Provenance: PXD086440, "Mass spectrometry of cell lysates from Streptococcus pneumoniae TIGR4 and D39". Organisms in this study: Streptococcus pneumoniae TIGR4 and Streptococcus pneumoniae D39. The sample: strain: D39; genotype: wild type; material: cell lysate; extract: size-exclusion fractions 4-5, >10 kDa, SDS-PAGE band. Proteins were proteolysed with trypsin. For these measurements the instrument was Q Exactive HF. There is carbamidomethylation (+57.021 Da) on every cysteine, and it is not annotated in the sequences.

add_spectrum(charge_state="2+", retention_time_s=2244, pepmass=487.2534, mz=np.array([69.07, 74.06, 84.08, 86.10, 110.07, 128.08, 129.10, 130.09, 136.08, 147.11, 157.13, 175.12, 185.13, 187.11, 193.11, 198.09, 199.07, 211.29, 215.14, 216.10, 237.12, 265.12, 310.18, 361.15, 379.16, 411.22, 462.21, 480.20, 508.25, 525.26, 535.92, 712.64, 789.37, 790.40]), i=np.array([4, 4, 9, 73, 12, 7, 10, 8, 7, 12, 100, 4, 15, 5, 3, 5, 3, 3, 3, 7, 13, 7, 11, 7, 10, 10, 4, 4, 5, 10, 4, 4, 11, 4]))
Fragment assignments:
mz,ion
147.11,y1
310.18,y2
411.22,y3
525.26,y4
789.37,y6
185.13,b2
129.10,y1-H2O
130.09,y1-NH3
508.25,y4-NH3
157.13,a2
198.09,int NT-H2O
216.10,int NT
74.06,imm(T)
84.08,imm(K-NH3)
86.10,imm(L/I)
136.08,imm(Y)
Rank 1: AITYNTYK
Est. probability: 99%
Lower-ranked matches: none in contention
Formula: C45H68N10O14
Backbone bonds with an ion: 5 of 7
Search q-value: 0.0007